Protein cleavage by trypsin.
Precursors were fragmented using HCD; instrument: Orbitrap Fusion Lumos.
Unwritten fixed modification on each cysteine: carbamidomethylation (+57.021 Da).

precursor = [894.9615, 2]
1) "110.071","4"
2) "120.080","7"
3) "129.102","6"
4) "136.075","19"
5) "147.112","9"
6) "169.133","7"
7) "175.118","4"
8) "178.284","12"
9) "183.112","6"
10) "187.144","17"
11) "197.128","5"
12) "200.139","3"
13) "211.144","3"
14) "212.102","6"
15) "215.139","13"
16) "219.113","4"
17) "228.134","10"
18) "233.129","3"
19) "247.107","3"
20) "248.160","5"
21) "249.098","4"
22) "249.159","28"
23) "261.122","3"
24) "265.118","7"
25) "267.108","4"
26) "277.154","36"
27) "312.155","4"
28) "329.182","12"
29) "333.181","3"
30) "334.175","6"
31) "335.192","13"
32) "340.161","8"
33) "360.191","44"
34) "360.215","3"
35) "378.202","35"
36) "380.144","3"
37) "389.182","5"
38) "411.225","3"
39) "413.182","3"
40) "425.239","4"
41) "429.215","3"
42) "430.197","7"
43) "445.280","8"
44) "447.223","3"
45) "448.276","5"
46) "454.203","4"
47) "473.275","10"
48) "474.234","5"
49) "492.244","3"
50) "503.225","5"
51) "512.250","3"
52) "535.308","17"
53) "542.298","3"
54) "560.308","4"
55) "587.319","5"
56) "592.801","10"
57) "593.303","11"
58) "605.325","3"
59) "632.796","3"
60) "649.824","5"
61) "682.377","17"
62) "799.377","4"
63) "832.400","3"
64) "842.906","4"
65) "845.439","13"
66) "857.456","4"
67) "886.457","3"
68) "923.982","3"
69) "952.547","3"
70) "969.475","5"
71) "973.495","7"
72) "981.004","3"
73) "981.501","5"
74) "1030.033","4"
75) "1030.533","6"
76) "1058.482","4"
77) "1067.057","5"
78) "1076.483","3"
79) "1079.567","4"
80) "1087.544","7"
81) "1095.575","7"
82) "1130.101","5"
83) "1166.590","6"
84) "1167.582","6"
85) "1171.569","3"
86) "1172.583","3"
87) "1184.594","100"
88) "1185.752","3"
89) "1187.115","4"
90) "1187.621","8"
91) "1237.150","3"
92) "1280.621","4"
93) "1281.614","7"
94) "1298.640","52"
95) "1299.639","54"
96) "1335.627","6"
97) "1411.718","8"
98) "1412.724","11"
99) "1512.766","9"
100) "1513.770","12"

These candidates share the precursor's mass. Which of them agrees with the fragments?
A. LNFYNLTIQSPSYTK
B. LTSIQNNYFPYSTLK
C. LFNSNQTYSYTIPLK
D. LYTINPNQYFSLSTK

Result: D, LYTINPNQYFSLSTK. Counting the matched b and y ions gives 4 for A, 3 for B, 1 for C and 18 for D.

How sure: 0.99
Fragment assignments: 120.080 (immonium F); 129.102 (y1-H2O); 136.075 (immonium Y); 147.112 (y1); 187.144 (int TI-CO); 197.128 (int TI-H2O); 200.139 (int IN-CO); 212.102 (int NP); 215.139 (int TI); 228.134 (int IN); 247.107 (int YT-H2O); 248.160 (y2); 249.159 (a2); 265.118 (int YT); 277.154 (b2); 329.182 (int TIN); 335.192 (y3); 340.161 (int PNQ); 360.191 (b3-H2O); 378.202 (b3); 448.276 (y4); 454.203 (int NPNQ); 473.275 (b4-H2O); 492.244 (int YTIN); 503.225 (int PNQY); 535.308 (y5); 587.319 (b5-H2O); 592.801 (y10^2+); 593.303 (y10^2+ isotope); 605.325 (b5); 649.824 (y11^2+); 682.377 (y6); 845.439 (y7); 973.495 (y8); 1087.544 (y9); 1166.590 (y10-H2O); 1184.594 (y10); 1280.621 (y11-H2O); 1281.614 (y11-NH3); 1298.640 (y11); 1299.639 (y11 isotope); 1411.718 (y12); 1412.724 (y12 isotope); 1512.766 (y13); 1513.770 (y13 isotope)